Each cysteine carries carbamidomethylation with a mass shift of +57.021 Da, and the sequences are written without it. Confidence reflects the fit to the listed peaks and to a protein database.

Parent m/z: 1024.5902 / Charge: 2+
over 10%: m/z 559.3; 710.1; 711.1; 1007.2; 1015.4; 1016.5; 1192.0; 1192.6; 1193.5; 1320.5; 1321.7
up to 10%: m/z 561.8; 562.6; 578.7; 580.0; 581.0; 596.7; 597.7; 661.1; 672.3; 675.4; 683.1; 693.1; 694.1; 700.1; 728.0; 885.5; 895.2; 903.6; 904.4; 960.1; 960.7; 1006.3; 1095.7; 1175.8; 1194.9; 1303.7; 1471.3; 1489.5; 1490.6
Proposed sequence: ELNNSGIKPPINVLPSLSR (prob. 99%)
Modified residues: none; Chemical formula: C90H154N26O28; Monoisotopic mass: 2047.1426 Da; Precursor mass error: +11.4 ppm; Intensity explained: 64%; Bonds covered: 7 of 18; From protein: V-type ATP synthase beta chain (atpB, A0A2T5IRH0); Protein positions: 332-350; Taxon: Trichococcus patagoniensis; Observed mass: 2047.166 Da
Ion assignments: 559.3 (y5) | 596.7 (y11²⁺) | 672.3 (y6) | 700.1 (a7) | 710.1 (b7-H2O) | 711.1 (b7-NH3) | 885.5 (y8) | 903.6 (y17²⁺) | 960.1 (y18²⁺) | 1015.4 (p-H2O²⁺) | 1192.6 (y11) | 1193.5 (y11 M+1) | 1303.7 (y12-NH3) | 1320.5 (y12) | 1321.7 (y12 M+1) | 1489.5 (b14)

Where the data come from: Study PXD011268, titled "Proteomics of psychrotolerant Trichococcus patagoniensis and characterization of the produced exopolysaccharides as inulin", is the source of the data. Biological source: Trichococcus patagoniensis. Experimental condition: strain: DSM 18806T; material: cells; treatment: growth at 0 °C; extract: French press lysate, in-gel tryptic digest; fraction: gel slice b. Proteolysis was carried out with trypsin. Peptides were fragmented with CID and the spectra were recorded on LTQ Orbitrap. Low-resolution MS/MS; allow 0.5 m/z on fragment masses.